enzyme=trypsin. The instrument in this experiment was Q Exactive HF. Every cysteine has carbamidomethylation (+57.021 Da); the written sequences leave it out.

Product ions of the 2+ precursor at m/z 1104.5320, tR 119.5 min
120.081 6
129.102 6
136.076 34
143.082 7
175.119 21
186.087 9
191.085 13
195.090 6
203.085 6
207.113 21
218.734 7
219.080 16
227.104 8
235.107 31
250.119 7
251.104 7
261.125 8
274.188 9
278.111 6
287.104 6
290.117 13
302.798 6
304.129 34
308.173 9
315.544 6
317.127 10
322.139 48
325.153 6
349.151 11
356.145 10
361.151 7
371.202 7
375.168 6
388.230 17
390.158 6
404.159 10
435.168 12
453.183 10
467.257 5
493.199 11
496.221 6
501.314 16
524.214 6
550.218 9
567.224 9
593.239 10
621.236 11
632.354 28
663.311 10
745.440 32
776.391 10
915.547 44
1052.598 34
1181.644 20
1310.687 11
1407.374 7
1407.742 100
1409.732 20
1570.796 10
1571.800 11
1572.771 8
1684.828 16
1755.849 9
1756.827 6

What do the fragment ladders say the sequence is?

The 2+ precursor at m/z 1104.5320 corresponds to a neutral mass of 2207.049 Da.

From a start of water plus a proton (19.018), the y ions read from the C-terminal end:
y1 175.119: +156.101 = R
y2 274.188: +99.069 = V
y3 388.230: +114.042 = N
y4 501.314: +113.084 = L/I
y5 632.354: +131.040 = M
y6 745.440: +113.086 = L/I
y8 915.547: +170.107 = a gap that could be A + V, or G + L/I
y9 1052.598: +137.051 = H
y10 1181.644: +129.046 = E
y11 1310.687: +129.043 = E
y12 1407.742: +97.055 = P
y13 1570.796: +163.054 = Y
y14 1684.828: +114.032 = N
MH+ - last y ion: 523.23 = a gap, left open

b series | from N-terminus | start H+ (1.007):
b2 235.107: +234.100 = a gap that could be A + Y, or F + S, or H + P
b3 322.139: +87.032 = S
b4 453.183: +131.044 = M
b5 524.214: +71.031 = A

Combined: [234.100 Da]SMANYPEEH[170.107 Da]LMLNVR. These steps give only the mass of each gap. Read L as L or I.

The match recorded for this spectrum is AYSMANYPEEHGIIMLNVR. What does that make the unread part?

234.100 Da is AY, whose residues add up to 234.100.
170.107 Da is GI, whose residues add up to 170.106.
The peptide's calculated mass is 2207.050 Da.

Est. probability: 99%
Peak annotations: 1407.74 (y12); 322.14 (b3); 915.55 (y8); 304.13 (b3-H2O); 1052.60 (y9); 136.08 (imm(Y)); 745.44 (y6); 235.11 (b2); 632.35 (y5); 175.12 (y1); 207.11 (a2); 1181.64 (y10); 388.23 (y3); 501.31 (y4); 219.08 (int(SM)); 1684.83 (y14); 290.12 (int(SMA)); 191.09 (int(SM-CO)); 435.17 (b4-H2O); 1310.69 (y11); 349.15 (int(ANY)); 1571.80 (y13 M+1); 621.24 (b6-NH3); 453.18 (b4); 356.15 (int(PEE)); 404.16 (int(SMAN)); 317.13 (int(MAN)); 1570.80 (y13); 663.31 (int(PEEHGI)); 186.09 (int(AN)); 308.17 (int(HGI)); 274.19 (y2); 261.13 (int(YP)); 227.10 (int(PE)); 251.10 (int(YS)); 371.20 (y3-NH3); 250.12 (int(NY-CO)); 278.11 (int(NY)); 375.17 (int(NYP)); 203.09 (int(MA)); 524.21 (b5); 496.22 (a5)